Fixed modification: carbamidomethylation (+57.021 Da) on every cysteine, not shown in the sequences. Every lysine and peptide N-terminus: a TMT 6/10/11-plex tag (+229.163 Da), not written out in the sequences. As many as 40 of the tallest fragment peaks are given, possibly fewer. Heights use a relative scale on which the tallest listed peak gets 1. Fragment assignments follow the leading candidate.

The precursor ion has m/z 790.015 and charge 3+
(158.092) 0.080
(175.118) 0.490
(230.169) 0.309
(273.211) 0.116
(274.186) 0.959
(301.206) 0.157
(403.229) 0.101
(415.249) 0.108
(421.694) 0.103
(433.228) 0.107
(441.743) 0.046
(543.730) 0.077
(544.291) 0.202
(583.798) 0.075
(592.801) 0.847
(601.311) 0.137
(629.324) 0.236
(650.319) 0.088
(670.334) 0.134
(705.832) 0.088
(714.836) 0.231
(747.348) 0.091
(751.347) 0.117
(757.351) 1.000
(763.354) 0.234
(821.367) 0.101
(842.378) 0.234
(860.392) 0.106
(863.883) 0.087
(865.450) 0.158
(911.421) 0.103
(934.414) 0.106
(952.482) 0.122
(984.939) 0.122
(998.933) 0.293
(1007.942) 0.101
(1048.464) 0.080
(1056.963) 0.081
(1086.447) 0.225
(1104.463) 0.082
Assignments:
m/z 175.12: y1 +R
m/z 274.19: y2 +V
m/z 403.23: y3 +E
m/z 629.32: y5 +PE
m/z 441.74: y7^2 +PR
m/z 592.80: y11^2
m/z 650.32: y12^2 +D
m/z 714.84: y13^2 +E
m/z 301.21: b1 +A
m/z 415.25: b3 +GG
m/z 544.29: b4 +E
m/z 601.31: b5 +G
m/z 158.09: y1-NH3
m/z 865.45: y7-NH3
m/z 433.23: y7-NH3^2
m/z 952.48: y8-NH3
m/z 583.80: y11-H2O^2
m/z 705.83: y13-H2O^2
m/z 863.88: y17-H3PO4^2
m/z 670.33: b6-H3PO4
m/z 842.38: b8-H3PO4
m/z 1086.45: b10-H3PO4
m/z 821.37: b16-H3PO4^2
m/z 934.41: b18-H3PO4^2
m/z 998.93: b19-H3PO4^2
m/z 1048.46: b20-H3PO4^2
m/z 273.21: a1
m/z 757.35: prec-H3PO4^3
m/z 230.17: tag ion
Assignment: AGGEGS(+79.97)GDEDSGASPRPEEVR, probability 0.90
Modifications: phosphorylation on S6; Formula: C88[13C]4H148N28[15N]O42P; Explained intensity: 85%; Cleavages seen: 12 of 20; Protein match: MYND-type domain-containing protein (CHLRE_02g087000v5, A0A2K3E0Z5); Residues: 373-393; Species: Chlamydomonas reinhardtii; Neutral mass: 2367.023 Da

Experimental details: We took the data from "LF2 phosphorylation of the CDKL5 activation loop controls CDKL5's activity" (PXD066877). Origin (species): Chlamydomonas reinhardtii. Conditions of this sample: method: TMT 6-plex, Q Exactive Plus. Enzyme: trypsin. The spectra were recorded with HCD fragmentation.